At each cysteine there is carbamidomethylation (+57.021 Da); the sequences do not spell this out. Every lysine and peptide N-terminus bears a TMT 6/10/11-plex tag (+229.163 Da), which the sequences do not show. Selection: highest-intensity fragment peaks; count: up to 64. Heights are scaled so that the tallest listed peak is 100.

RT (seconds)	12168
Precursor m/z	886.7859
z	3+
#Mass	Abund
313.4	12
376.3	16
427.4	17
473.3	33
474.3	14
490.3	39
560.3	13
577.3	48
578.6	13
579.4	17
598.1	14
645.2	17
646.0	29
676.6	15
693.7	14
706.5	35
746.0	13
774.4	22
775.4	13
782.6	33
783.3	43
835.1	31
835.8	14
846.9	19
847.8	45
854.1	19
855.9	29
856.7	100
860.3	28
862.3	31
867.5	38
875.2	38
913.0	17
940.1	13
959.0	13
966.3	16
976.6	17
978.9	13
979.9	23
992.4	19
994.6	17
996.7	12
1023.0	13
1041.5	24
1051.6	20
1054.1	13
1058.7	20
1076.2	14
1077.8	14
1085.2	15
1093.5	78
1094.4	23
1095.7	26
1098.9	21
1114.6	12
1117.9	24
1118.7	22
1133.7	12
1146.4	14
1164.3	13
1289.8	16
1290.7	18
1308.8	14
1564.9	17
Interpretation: AGS[+79.9663]PGSEVVTLQQFLEESNK
Probability: 85%
Also possible: AGSPGS[+79.9663]EVVTLQQFLEESNK (prob. 10%)
Too few site-determining ions to place the modification firmly.
Modifications: phosphorylation on S3; Chemical formula: C107[13C]8H187N26[15N]2O41P; Intensity explained: 39%
Labelled peaks, taking the likeliest candidate: y1+ = 376.3, y2+ = 490.3, y3-NH3+ = 560.3, y3+ = 577.3, b10++ = 598.1, y9++ = 676.6, y4+ = 706.5, b13++ = 782.6, y11++ = 783.3, y5+ = 835.1, precursor-H3PO4+++ = 854.1, b14++ = 855.9, b17-H3PO4++ = 992.4, b8+ = 994.6, b17++ = 1041.5, y17-H2O++ = 1058.7, b18-H2O++ = 1076.2, b18++ = 1085.2, b9+ = 1093.5, b9+ isotope = 1094.4, y7+ = 1095.7

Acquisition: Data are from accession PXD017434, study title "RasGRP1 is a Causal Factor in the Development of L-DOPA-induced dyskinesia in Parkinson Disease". The sample was taken from Mus musculus. Recorded for this sample: material: striatum; treatment: L-DOPA; extract: phosphopeptide enrichment (Fe-NTA). Digested with trypsin. Run on Orbitrap Fusion, fragmented with CID. Fragments were measured at unit resolution, so match them within 0.5 m/z.